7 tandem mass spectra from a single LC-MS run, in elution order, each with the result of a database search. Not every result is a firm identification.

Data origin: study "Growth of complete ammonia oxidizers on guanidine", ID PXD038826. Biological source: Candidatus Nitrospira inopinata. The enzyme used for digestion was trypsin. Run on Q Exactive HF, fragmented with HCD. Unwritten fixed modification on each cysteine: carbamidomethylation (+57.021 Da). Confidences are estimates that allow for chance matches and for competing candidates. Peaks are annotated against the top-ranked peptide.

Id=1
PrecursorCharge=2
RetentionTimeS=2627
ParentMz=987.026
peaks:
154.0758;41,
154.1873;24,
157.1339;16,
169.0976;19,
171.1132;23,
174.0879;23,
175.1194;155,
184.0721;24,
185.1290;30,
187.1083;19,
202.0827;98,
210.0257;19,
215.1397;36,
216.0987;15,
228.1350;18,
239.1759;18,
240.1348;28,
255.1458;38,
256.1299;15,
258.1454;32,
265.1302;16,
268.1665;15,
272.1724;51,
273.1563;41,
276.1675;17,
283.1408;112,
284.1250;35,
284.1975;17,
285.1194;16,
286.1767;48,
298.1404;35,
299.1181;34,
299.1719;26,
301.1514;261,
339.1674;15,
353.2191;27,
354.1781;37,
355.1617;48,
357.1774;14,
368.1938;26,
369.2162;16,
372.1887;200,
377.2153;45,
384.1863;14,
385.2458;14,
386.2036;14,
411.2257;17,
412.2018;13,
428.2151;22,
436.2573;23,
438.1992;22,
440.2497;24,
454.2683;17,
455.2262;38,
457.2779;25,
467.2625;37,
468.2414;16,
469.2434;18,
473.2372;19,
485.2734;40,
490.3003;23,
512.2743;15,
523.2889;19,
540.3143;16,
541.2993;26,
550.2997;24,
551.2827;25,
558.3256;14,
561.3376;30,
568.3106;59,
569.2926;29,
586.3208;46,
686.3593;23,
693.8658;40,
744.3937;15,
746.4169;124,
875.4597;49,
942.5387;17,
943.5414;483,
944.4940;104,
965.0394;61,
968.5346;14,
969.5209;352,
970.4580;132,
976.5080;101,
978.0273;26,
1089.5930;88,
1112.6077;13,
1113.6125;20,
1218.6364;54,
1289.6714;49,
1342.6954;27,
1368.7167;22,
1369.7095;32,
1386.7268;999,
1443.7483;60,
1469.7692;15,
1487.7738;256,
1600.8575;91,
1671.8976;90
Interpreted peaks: internal AL-CO = 157.1339, internal PA = 169.0976, internal VA = 171.1132, a_2 = 174.0879, y_1 = 175.1194, b_2-H2O = 184.0721, internal AL = 185.1290, internal SV = 187.1083, b_2 = 202.0827, internal LT = 215.1397, internal SVA-H2O = 240.1348, internal SVA = 258.1454, internal ALT-H2O = 268.1665, a_3 = 273.1563, y_2 = 276.1675, b_3-H2O = 283.1408, b_3-NH3 = 284.1250, internal VAL = 284.1975, internal ALT = 286.1767, internal PAE = 298.1404, b_3 = 301.1514, b_4-H2O = 354.1781, b_4-NH3 = 355.1617, b_4 = 372.1887, y_3 = 377.2153, internal VALT = 385.2458, internal PAEL = 411.2257, a_5 = 457.2779, b_5-H2O = 467.2625, b_5-NH3 = 468.2414, b_5 = 485.2734, y_4 = 490.3003, internal PAELT = 512.2743, a_6 = 558.3256, y_5 = 561.3376, b_6-H2O = 568.3106, b_6-NH3 = 569.2926, b_6 = 586.3208, y_13++ = 693.8658, y_14++ = 744.3937, y_7 = 746.4169, y_8 = 875.4597, y_9 = 976.5080, y_10 = 1089.5930, y_11 = 1218.6364, y_12 = 1289.6714, y_13-H2O = 1368.7167, y_13-NH3 = 1369.7095, y_13 = 1386.7268, y_14-H2O = 1469.7692, y_14 = 1487.7738, y_15 = 1600.8575, y_16 = 1671.8976
Interpretation: NSVALTPAELTEGQALTTR via the M+1 peak
How sure: 0.99
Modifications: none; Order not fixed by the main ion series: N1-S2, G13-Q14

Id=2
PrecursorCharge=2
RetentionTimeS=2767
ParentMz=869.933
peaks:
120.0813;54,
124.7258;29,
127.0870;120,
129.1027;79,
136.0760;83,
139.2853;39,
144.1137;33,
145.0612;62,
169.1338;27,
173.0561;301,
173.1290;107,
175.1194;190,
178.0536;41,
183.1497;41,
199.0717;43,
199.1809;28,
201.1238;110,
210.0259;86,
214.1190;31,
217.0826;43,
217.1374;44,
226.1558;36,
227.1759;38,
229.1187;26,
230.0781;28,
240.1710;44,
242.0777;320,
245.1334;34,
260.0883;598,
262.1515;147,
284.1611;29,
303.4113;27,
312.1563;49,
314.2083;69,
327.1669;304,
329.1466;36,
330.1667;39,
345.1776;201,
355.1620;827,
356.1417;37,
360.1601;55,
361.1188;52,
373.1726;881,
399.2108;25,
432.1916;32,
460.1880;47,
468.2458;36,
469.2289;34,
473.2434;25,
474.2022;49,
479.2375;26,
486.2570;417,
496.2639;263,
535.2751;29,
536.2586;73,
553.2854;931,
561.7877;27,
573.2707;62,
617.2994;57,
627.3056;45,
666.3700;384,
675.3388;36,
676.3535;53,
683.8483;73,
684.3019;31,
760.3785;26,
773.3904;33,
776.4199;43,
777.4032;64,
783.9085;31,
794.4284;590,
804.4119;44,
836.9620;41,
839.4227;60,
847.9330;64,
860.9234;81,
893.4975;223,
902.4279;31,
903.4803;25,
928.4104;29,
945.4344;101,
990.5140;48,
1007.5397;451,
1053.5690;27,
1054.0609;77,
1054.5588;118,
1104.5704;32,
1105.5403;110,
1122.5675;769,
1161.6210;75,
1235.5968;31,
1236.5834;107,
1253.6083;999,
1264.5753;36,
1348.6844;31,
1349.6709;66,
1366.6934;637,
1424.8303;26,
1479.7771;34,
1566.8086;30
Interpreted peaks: a_1 = 145.0612, b_1 = 173.0561, internal SI-CO = 173.1290, y_1 = 175.1194, internal IL-CO = 199.1809, internal SI = 201.1238, internal NV = 214.1190, internal LM-CO = 217.1374, internal IL = 227.1759, internal DN = 230.0781, b_2-H2O = 242.0777, internal LM = 245.1334, b_2 = 260.0883, y_2 = 262.1515, internal SIL = 314.2083, internal DNV = 329.1466, a_3 = 345.1776, b_3-H2O = 355.1620, internal LMD = 360.1601, internal MDN = 361.1188, b_3 = 373.1726, y_3 = 399.2108, internal MDNV = 460.1880, b_4-H2O = 468.2458, internal ILMD = 473.2434, internal LMDN = 474.2022, y_4-NH3 = 479.2375, b_4 = 486.2570, y_4 = 496.2639, y_5-H2O = 535.2751, y_5-NH3 = 536.2586, y_5 = 553.2854, y_10++ = 561.7877, b_5 = 617.2994, y_11++ = 627.3056, y_6 = 666.3700, y_12-NH3++ = 675.3388, y_12++ = 683.8483, y_7-H2O = 776.4199, y_7-NH3 = 777.4032, y_14++ = 783.9085, y_7 = 794.4284, prec-H2O++ = 860.9234, y_8 = 893.4975, b_8-NH3 = 928.4104, b_8 = 945.4344, y_9-NH3 = 990.5140, y_9 = 1007.5397, y_10-NH3 = 1105.5403, y_10 = 1122.5675, y_11-H2O = 1235.5968, y_11-NH3 = 1236.5834, y_11 = 1253.6083, y_12-H2O = 1348.6844, y_12-NH3 = 1349.6709, y_12 = 1366.6934, y_13 = 1479.7771, y_14 = 1566.8086
Interpretation: [+43.0058]-ESILMDNVQIGPHSR
How sure: 0.90
Modifications: carbamylation on the N-terminus; Order not fixed by the main ion series: none

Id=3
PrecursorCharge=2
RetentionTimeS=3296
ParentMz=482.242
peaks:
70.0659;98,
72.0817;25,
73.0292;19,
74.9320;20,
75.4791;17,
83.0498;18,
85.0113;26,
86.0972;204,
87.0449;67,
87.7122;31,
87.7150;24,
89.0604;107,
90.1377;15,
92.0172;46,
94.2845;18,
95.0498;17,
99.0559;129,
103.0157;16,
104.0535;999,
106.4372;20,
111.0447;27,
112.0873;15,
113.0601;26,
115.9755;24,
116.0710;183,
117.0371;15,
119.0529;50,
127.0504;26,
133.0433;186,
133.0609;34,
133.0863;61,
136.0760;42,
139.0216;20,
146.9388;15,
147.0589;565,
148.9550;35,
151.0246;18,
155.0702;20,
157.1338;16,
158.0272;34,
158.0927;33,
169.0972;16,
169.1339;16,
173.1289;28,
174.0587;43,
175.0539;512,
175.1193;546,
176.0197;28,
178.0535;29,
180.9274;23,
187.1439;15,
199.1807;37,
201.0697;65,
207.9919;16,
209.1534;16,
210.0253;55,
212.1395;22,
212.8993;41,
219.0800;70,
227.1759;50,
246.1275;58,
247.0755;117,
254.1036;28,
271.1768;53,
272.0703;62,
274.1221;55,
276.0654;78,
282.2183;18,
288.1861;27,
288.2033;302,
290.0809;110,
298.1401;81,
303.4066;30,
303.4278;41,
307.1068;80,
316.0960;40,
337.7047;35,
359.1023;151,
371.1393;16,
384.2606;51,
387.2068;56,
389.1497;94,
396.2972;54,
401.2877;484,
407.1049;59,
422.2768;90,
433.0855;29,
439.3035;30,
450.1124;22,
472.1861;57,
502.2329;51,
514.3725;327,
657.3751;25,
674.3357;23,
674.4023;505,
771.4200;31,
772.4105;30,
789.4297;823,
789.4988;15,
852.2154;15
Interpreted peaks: immonium L/I = 86.0972, immonium M = 104.0535, immonium R-NH3 = 112.0873, immonium C(cam) = 133.0433, a_1 = 147.0589, y_1-NH3 = 158.0927, b_1 = 175.0539, y_1 = 175.1193, internal LL-CO = 199.1807, internal LL = 227.1759, internal CL-CO = 246.1275, y_2-NH3 = 271.1768, b_2-H2O = 272.0703, internal CL = 274.1221, internal DC = 276.0654, y_2 = 288.2033, b_2 = 290.0809, y_5++ = 337.7047, y_3-NH3 = 384.2606, internal CLL = 387.2068, internal DCL = 389.1497, y_3 = 401.2877, b_3 = 450.1124, internal DCLL = 502.2329, y_4 = 514.3725, y_5-NH3 = 657.3751, y_5 = 674.4023, y_6-H2O = 771.4200, y_6-NH3 = 772.4105, y_6 = 789.4297
Interpretation: [+43.0058]-MDCLLIR
How sure: 0.85
Modifications: carbamylation on the N-terminus; Order not fixed by the main ion series: none

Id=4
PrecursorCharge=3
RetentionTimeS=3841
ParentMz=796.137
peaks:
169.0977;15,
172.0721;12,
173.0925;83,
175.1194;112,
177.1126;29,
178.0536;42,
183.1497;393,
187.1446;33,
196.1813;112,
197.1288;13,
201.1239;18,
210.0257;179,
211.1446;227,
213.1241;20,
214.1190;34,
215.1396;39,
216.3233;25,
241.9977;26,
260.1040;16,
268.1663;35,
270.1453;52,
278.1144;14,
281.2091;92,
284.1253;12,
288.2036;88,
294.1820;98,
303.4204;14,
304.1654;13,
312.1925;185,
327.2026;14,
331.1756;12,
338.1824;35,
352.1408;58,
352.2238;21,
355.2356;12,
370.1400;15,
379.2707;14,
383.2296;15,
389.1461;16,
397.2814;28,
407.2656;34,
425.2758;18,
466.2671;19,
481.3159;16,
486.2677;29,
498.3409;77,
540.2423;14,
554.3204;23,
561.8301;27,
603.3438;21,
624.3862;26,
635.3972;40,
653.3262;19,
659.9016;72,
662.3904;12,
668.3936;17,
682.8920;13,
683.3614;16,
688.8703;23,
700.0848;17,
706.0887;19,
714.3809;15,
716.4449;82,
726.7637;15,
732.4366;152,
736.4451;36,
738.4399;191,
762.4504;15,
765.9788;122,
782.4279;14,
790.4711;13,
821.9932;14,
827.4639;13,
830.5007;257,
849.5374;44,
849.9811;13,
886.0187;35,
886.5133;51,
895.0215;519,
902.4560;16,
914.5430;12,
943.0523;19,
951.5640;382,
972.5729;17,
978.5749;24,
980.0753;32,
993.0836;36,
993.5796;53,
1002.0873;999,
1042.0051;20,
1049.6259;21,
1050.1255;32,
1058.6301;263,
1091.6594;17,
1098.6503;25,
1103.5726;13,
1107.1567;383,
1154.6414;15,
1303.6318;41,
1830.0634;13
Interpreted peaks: internal AP = 169.0977, b_2 = 173.0925, y_1 = 175.1194, internal PL-CO = 183.1497, internal LT-CO = 187.1446, internal LT-H2O = 197.1288, internal PL = 211.1446, internal LT = 215.1396, b_3 = 270.1453, y_2 = 288.2036, internal PLT-H2O = 294.1820, internal PLT = 312.1925, a_4 = 355.2356, b_4 = 383.2296, internal PLTI = 425.2758, b_5-H2O = 466.2671, y_4-NH3 = 481.3159, y_4 = 498.3409, internal PLTIE = 554.3204, y_10++ = 624.3862, y_5 = 635.3972, y_11++ = 659.9016, internal PLTIEE = 683.3614, y_18+++ = 706.0887, y_12++ = 716.4449, y_6 = 736.4451, y_19+++ = 738.4399, y_13++ = 765.9788, y_14-NH3++ = 821.9932, y_14++ = 830.5007, y_7 = 849.5374, y_15-H2O++ = 886.0187, y_15-NH3++ = 886.5133, y_15++ = 895.0215, y_16-NH3++ = 943.0523, y_16++ = 951.5640, y_8 = 978.5749, y_17-H2O++ = 993.0836, y_17-NH3++ = 993.5796, y_17++ = 1002.0873, y_18-H2O++ = 1049.6259, y_18-NH3++ = 1050.1255, y_18++ = 1058.6301, y_9 = 1091.6594, y_19-NH3++ = 1098.6503, y_19++ = 1107.1567
Interpretation: TAPLTIEEVLARIELTHPLIR via the M+1 peak
How sure: 0.65
Runners-up: TAPLTIEEVLARIELTHPLLR via the M+1 peak [0.30]

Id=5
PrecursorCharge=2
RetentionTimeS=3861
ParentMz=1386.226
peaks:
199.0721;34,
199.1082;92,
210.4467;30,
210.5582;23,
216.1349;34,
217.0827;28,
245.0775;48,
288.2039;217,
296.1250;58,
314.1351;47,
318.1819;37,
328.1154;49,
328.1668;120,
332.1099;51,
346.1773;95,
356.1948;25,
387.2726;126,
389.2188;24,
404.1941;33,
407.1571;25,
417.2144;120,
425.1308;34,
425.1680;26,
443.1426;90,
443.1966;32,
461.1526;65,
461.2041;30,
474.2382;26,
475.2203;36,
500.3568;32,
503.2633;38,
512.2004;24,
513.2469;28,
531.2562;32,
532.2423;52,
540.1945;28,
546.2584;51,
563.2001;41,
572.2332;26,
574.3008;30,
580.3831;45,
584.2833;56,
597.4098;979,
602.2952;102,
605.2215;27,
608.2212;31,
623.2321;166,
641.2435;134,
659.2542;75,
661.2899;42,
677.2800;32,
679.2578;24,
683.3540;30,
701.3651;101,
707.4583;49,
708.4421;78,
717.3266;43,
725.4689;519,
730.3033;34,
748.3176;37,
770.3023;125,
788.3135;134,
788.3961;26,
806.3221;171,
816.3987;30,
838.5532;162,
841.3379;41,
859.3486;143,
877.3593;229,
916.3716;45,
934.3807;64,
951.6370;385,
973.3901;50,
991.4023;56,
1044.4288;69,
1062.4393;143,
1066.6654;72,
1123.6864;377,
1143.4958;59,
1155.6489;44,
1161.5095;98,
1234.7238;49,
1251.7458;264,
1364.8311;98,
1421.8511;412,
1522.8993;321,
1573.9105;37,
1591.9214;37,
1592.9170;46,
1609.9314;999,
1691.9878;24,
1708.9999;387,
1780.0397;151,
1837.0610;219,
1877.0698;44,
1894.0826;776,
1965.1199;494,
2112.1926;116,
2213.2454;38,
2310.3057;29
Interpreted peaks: b_2-H2O = 199.0721, internal PT = 199.1082, b_2 = 217.0827, internal ED = 245.0775, y_2 = 288.2039, internal DPT-H2O = 296.1250, internal DPT = 314.1351, b_3-H2O = 328.1154, internal PTF-H2O = 328.1668, internal SED = 332.1099, internal PTF = 346.1773, internal GLQG = 356.1948, y_3 = 387.2726, internal PTFA = 417.2144, b_4-H2O = 443.1426, b_4 = 461.1526, internal DPTF = 461.2041, internal PTFAG = 474.2382, y_4 = 500.3568, internal PTFAGG = 531.2562, b_5-H2O = 540.1945, y_5-NH3 = 580.3831, y_5 = 597.4098, b_6-H2O = 641.2435, b_6 = 659.2542, y_6-NH3 = 708.4421, y_6 = 725.4689, b_7-H2O = 788.3135, b_7 = 806.3221, y_7 = 838.5532, b_8-H2O = 859.3486, b_8 = 877.3593, b_9-H2O = 916.3716, b_9 = 934.3807, y_8 = 951.6370, b_10-H2O = 973.3901, b_10 = 991.4023, b_11-H2O = 1044.4288, b_11 = 1062.4393, y_9 = 1066.6654, y_10 = 1123.6864, b_12-H2O = 1143.4958, y_23++ = 1155.6489, b_12 = 1161.5095, y_11-NH3 = 1234.7238, y_11 = 1251.7458, y_12 = 1364.8311, y_13 = 1421.8511, y_14 = 1522.8993, y_15-H2O = 1591.9214, y_15-NH3 = 1592.9170, y_15 = 1609.9314, y_16-NH3 = 1691.9878, y_16 = 1708.9999, y_17 = 1780.0397, y_18 = 1837.0610, y_19-NH3 = 1877.0698, y_19 = 1894.0826, y_20 = 1965.1199, y_21 = 2112.1926, y_22 = 2213.2454, y_23 = 2310.3057
Interpretation: ESEDPTFAGGAVSTGLQGDLIQPLVIR via the M+1 peak
How sure: 0.99
Modifications: none; Order not fixed by the main ion series: E1-S2, E3-D4, I26-R27

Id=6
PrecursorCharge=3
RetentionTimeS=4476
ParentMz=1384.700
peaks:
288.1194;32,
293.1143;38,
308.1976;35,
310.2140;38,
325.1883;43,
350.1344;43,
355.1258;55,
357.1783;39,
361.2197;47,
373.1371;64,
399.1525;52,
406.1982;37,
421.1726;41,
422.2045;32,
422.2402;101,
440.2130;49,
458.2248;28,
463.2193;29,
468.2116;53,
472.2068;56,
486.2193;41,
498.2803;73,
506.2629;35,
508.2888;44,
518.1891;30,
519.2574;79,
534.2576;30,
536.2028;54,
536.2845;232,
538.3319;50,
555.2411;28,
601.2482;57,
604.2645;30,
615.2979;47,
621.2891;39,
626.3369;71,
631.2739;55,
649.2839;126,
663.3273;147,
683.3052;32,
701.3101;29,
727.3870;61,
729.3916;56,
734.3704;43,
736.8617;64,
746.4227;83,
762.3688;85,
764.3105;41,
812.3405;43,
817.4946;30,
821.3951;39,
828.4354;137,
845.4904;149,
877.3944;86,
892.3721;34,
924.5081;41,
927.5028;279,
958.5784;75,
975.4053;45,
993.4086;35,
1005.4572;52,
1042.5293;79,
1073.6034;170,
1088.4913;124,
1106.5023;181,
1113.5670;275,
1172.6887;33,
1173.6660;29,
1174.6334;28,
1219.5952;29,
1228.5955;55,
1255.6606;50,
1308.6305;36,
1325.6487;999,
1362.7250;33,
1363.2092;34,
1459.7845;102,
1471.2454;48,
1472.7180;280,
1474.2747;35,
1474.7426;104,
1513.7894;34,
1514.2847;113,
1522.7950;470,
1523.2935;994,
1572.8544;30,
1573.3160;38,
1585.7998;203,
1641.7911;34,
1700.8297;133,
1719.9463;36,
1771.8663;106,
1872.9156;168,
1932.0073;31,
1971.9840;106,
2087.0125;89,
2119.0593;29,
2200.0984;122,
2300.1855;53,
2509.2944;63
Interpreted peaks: internal TAD = 288.1194, internal YE = 293.1143, internal PPI = 308.1976, internal PLV = 310.2140, internal PIN = 325.1883, internal YEG = 350.1344, internal LDQ = 357.1783, y_3 = 361.2197, internal EGAD = 373.1371, internal PDAD = 399.1525, b_3 = 406.1982, internal YEGA = 421.1726, internal PPIN = 422.2402, internal LDQT = 458.2248, b_4 = 463.2193, internal DLDQ = 472.2068, y_4 = 498.2803, a_5 = 506.2629, b_5 = 534.2576, internal PPINN = 536.2845, a_6 = 621.2891, y_6 = 626.3369, b_6-H2O = 631.2739, b_6 = 649.2839, y_13++ = 663.3273, y_7 = 727.3870, a_7 = 734.3704, y_14++ = 736.8617, b_7 = 762.3688, y_8 = 828.4354, b_8 = 877.3944, y_9 = 927.5028, b_9 = 1005.4572, y_10 = 1042.5293, b_10-H2O = 1088.4913, b_10 = 1106.5023, y_11 = 1113.5670, y_12 = 1228.5955, y_13-NH3 = 1308.6305, y_13 = 1325.6487, y_14 = 1472.7180, y_28++ = 1474.2747, y_29-H2O++ = 1513.7894, y_29-NH3++ = 1514.2847, y_29++ = 1522.7950, y_29++ iso1 = 1523.2935, y_30++ = 1573.3160, y_15 = 1585.7998, b_15 = 1641.7911, y_16 = 1700.8297, y_17 = 1771.8663, y_18 = 1872.9156, y_19 = 1971.9840, y_20 = 2087.0125, y_21 = 2200.0984, y_24 = 2509.2944
Interpretation: IYEGADLDQTPPINNPLVLDVTADLFPDADVTTGAHVSR via the M+2 peak
How sure: 0.99
Modifications: none; Order not fixed by the main ion series: I1-E3, P12-N15, P16-V18, G34-A35, V37-R39

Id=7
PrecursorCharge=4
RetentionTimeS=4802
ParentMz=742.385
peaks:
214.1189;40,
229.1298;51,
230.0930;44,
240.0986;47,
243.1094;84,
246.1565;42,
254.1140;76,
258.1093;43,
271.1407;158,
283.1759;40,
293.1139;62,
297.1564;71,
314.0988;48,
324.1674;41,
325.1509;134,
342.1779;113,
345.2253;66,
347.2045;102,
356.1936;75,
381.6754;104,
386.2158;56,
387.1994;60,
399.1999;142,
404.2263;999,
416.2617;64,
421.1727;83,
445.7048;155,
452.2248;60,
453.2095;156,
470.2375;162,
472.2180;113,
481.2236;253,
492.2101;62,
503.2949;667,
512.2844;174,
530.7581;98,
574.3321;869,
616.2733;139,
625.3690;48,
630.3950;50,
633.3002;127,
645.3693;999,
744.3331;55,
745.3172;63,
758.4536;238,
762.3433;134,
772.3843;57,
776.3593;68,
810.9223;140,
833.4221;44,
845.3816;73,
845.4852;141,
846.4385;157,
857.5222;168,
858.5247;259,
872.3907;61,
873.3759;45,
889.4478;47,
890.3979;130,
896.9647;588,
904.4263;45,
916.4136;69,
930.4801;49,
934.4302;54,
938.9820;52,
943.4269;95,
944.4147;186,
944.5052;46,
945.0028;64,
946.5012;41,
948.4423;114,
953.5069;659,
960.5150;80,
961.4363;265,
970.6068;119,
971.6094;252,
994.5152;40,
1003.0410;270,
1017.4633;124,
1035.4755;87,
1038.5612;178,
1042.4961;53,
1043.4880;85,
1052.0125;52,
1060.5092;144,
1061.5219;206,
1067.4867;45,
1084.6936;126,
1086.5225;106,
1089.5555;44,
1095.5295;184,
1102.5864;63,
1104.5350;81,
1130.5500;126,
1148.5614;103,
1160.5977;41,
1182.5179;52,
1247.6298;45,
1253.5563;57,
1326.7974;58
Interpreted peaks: internal AAA = 214.1189, y_2-NH3 = 229.1298, internal EQ-H2O = 240.0986, y_2 = 246.1565, b_3-NH3 = 254.1140, internal EQ = 258.1093, b_3 = 271.1407, internal YE = 293.1139, b_4-H2O = 324.1674, b_4-NH3 = 325.1509, b_4 = 342.1779, y_3 = 347.2045, y_4-H2O = 386.2158, y_4-NH3 = 387.1994, y_4 = 404.2263, internal QYE = 421.1727, b_5-H2O = 452.2248, b_5-NH3 = 453.2095, b_5 = 470.2375, internal AQYE = 492.2101, y_5 = 503.2949, y_6 = 574.3321, b_6-NH3 = 616.2733, b_6 = 633.3002, y_7 = 645.3693, b_7-H2O = 744.3331, b_7-NH3 = 745.3172, y_8 = 758.4536, b_7 = 762.3433, y_15++ = 810.9223, y_9 = 845.4852, y_16++ = 846.4385, b_8-H2O = 872.3907, b_8-NH3 = 873.3759, b_16++ = 889.4478, b_8 = 890.3979, y_17++ = 896.9647, b_17++ = 938.9820, b_9-H2O = 943.4269, b_9-NH3 = 944.4147, y_18-H2O++ = 944.5052, y_18-NH3++ = 945.0028, y_18++ = 953.5069, y_10 = 960.5150, b_9 = 961.4363, y_19++ = 1003.0410, y_20++ = 1038.5612, b_10-H2O = 1042.4961, b_10-NH3 = 1043.4880, b_19-H2O++ = 1052.0125, b_10 = 1060.5092, b_10 iso1 = 1061.5219, y_11 = 1089.5555, b_20-H2O++ = 1095.5295, y_21++ = 1102.5864, b_20++ = 1104.5350
Interpretation: QAAAQYEQAVLTAFREVEDSLAAVGTAR via the M+1 peak
How sure: 0.99
Modifications: none; Order not fixed by the main ion series: Q1-A3, F14-E16, A27-R28